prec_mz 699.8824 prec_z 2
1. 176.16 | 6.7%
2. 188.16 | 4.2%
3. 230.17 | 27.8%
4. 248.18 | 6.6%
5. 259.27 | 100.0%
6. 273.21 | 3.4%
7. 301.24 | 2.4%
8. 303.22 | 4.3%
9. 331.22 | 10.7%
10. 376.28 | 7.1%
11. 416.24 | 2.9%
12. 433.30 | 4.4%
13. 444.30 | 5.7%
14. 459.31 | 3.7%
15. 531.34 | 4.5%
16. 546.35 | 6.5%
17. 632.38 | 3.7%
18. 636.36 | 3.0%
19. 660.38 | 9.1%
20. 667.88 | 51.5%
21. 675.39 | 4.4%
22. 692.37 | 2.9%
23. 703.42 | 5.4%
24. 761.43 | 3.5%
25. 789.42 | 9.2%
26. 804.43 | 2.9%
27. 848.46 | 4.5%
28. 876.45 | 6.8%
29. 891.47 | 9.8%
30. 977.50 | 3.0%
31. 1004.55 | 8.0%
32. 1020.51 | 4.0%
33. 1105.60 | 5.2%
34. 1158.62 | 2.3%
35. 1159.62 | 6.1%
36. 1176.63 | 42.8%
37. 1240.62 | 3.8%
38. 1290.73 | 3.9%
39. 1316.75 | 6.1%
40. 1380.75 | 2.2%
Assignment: [+229.1629]-TLSEESM[+15.9949]K[+229.1629]
Est. probability: 90%
Runners-up: n/a
Modifications: a TMT 6/10/11-plex tag on the N-terminus, oxidation on M7 and a TMT 6/10/11-plex tag on K8; Error: +1.8 ppm; Share of listed intensity explained: 45%; Cleavages seen: 7 of 7; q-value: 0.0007; Protein's organism: Bacillus subtilis; Measured neutral mass: 1397.750 Da; Order taken from the database: none
Assigned peaks: p-CH4SO^2+ = 667.88, tag ion = 230.17, b1 = 331.22, y6-CH4SO = 891.47, b5 = 789.42, b4 = 660.38, y7-CH4SO = 1004.55, y1 = 376.28, b6 = 876.45, y3-CH4SO = 546.35, b2 = 444.30, a6 = 848.46, b3 = 531.34, y4-CH4SO = 675.39, a1 = 303.22, y2-CH4SO = 459.31, a4 = 632.38, a5 = 761.43, y5-CH4SO = 804.43

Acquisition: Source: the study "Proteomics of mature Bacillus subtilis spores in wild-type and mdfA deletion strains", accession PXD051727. Sample: Bacillus subtilis PY79. The sample: strain: PY79; material: mature spores; extract: high pH reversed-phase peptide fraction; fraction: 3. Protease: trypsin. MS/MS acquired on Orbitrap Fusion.